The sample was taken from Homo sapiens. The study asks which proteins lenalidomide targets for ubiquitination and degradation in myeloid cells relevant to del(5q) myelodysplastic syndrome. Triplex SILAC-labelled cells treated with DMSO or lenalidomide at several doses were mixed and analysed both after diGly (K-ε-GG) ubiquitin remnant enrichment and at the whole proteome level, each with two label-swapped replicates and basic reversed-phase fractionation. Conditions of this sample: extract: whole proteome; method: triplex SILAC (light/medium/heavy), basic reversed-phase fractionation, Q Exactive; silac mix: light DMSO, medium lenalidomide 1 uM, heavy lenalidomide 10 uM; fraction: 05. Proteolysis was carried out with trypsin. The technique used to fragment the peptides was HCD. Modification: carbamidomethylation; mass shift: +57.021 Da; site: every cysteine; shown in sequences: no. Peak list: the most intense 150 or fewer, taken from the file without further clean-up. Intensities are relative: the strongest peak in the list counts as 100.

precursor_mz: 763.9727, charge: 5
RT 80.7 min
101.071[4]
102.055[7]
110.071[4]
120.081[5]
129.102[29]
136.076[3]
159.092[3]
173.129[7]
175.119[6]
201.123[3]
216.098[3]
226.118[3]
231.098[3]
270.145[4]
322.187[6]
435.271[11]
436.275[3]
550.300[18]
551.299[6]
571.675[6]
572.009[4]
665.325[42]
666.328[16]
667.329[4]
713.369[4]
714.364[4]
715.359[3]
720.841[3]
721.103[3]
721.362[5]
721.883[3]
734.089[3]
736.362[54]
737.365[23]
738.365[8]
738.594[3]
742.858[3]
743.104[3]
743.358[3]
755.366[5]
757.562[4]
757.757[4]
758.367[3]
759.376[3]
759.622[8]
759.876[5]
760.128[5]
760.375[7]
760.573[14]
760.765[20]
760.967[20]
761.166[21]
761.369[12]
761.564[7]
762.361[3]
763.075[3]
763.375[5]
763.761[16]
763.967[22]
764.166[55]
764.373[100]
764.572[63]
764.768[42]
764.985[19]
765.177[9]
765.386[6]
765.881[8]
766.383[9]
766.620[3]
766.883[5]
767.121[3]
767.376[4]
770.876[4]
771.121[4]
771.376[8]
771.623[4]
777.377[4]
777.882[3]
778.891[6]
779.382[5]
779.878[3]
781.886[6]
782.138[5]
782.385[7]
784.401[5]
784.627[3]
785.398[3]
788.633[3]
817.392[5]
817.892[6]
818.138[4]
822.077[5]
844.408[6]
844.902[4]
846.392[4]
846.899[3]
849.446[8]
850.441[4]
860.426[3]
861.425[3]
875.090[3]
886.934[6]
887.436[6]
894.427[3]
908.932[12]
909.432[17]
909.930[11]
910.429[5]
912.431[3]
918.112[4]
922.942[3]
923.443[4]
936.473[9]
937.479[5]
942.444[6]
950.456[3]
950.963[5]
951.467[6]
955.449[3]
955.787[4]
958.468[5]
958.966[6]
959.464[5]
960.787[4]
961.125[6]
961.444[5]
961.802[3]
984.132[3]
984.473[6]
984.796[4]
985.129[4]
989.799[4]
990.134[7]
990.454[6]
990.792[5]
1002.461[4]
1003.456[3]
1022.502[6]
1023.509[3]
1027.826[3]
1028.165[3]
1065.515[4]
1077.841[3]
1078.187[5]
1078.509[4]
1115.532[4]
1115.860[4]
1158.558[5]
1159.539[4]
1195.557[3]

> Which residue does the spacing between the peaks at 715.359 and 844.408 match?
The gap comes to 129.049. The residue that fits is glutamate (E), residue mass 129.043.

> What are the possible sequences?
KNTELEEWLRQEMEVQNQHAKEESLADDLFR (99%)

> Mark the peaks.
imm(Q) (101.071) | imm(E) (102.055) | imm(H) (110.071) | imm(F) (120.081) | imm(W) (159.092) | internal SL-CO (173.129) | y1+ (175.119) | internal SL (201.123) | internal NT (216.098) | b2-NH3+ (226.118) | internal TE (231.098) | y2+ (322.187) | y3+ (435.271) | y3+ 13C (436.275) | y4+ (550.300) | y4+ 13C (551.299) | y5+ (665.325) | y5+ 13C (666.328) | y5+ 13C2 (667.329) | b11++ (714.364) | b6+ (715.359) | y6+ (736.362) | y6+ 13C (737.365) | y6+ 13C2 (738.365) | precursor-H2O^5 (760.375) | precursor-NH3^5 (760.573) | precursor^5 (763.967) | precursor^5 13C (764.166) | precursor^5 13C2 (764.373) | precursor^5 13C3 (764.572) | y13++ (765.881) | y13++ 13C (766.383) | y13++ 13C2 (766.883) | b12++ (778.891) | b7+ (844.408) | y7+ (849.446) | y15++ (886.934) | y15++ 13C (887.436) | b14++ (908.932) | b14++ 13C (909.432) | b14++ 13C2 (909.930) | b14++ 13C3 (910.429) | y8+ (936.473) | y8+ 13C (937.479) | y16-NH3++ (942.444) | y16++ (950.963) | y16++ 13C (951.467) | b15++ (958.468) | b15++ 13C (958.966) | b15++ 13C2 (959.464) | b23+++ (960.787) | b23+++ 13C (961.125) | b24+++ (989.799) | b24+++ 13C (990.134) | b16++ (1022.502) | y9+ (1065.515)

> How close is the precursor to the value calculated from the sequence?
The m/z should be 763.9717 in theory, so the error is +1.3 ppm.

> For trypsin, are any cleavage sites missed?
The chain stayed uncut after K1, R10 and K21, which makes 3.

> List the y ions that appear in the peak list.
y1, y2, y3, y4, y5, y6, y7, y8, y9, y13, y15 and y16.

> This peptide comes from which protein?
Nibrin (NBN, O60934), residues 715 to 745.